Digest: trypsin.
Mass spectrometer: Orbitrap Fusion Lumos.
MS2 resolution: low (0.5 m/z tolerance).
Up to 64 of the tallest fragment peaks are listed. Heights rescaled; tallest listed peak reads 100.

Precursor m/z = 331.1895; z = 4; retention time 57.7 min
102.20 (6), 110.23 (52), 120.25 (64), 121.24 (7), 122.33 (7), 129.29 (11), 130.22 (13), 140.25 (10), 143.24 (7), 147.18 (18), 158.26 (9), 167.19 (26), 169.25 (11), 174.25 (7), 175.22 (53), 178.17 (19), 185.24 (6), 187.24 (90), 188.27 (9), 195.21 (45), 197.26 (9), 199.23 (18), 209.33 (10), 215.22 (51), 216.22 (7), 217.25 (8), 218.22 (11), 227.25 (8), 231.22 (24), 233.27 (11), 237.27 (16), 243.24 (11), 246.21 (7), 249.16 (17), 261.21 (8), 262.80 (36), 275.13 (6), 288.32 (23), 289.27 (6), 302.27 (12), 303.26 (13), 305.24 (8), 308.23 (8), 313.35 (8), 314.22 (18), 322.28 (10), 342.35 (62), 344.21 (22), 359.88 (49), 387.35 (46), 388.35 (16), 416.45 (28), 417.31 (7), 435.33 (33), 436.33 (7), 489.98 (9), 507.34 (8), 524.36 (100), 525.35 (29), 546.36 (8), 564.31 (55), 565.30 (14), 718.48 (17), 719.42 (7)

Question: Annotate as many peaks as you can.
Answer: {"y1": 175.22, "y2": 288.32, "y3": 387.35, "y4": 524.36, "y4^2": 262.80, "y6": 718.48, "y6^2": 359.88, "y7^2": 416.45, "y8^2": 489.98, "b2": 215.22, "b3": 344.21, "y4-NH3": 507.34, "a2": 187.24, "b6-H2O^2 or y5-H2O^2": 322.28, "imm(H)": 110.23, "imm(F)": 120.25, "y3 iso1": 388.35, "y4 iso1": 525.35, "y6 iso1": 719.42}

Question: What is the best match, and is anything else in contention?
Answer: TLEFLGHHVIR [0.99]

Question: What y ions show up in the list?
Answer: y1, y2, y3, y4, y6, y7 and y8.